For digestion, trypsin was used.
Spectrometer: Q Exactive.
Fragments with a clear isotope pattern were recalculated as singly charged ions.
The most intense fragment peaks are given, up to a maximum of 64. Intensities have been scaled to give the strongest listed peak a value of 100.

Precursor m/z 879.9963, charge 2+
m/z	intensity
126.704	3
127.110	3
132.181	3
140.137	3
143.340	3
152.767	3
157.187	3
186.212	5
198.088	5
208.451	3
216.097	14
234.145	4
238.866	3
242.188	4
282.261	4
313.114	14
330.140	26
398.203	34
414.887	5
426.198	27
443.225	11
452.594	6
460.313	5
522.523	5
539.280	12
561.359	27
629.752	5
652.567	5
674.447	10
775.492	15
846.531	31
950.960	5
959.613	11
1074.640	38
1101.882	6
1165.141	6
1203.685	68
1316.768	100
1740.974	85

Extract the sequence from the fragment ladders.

At charge 2+, a precursor m/z of 879.9963 gives a neutral mass of 1757.978 Da.

y series, C-terminal end first, starting from the mass of water plus a proton (19.018):
y2 234.145: +215.127 = a gap, perhaps K + S
y4 460.313: +226.168 = a gap consistent with L/I + L/I
y5 561.359: +101.046 = T
y6 674.447: +113.088 = L/I
y7 775.492: +101.045 = T
y8 846.531: +71.039 = A
y9 959.613: +113.082 = L/I
y10 1074.640: +115.027 = D
y11 1203.685: +129.045 = E
y12 1316.768: +113.083 = L/I
Step from the final y ion to the whole peptide (MH+): 442.22 = a gap of unknown composition

From the N-terminus, the b series, with one proton (1.007) as its origin:
b2 216.097: +215.090 = a gap, perhaps N + T, or Q + S
b3 330.140: +114.043 = N
b4 443.225: +113.085 = L/I

What the steps support is [215.090]NLLEDLATLT[226.168][215.127]; they leave the rest open. Any L could be I.

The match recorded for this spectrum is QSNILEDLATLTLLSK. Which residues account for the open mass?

QS weighs 215.091, for the gap of 215.090.
LL weighs 226.168, for the gap of 226.168.
SK weighs 215.127, for the gap of 215.127.
Peptide mass: 1757.977 Da (calculated).

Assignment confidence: very strong
Peak identities:
mz,ion
198.088,b2-H2O+
216.097,b2+
234.145,y2+
313.114,b3-NH3+
330.140,b3+
426.198,b4-NH3+
443.225,b4+
460.313,y4+
539.280,b5-NH3+
561.359,y5+
674.447,y6+
775.492,y7+
846.531,y8+
959.613,y9+
1074.640,y10+
1203.685,y11+
1316.768,y12+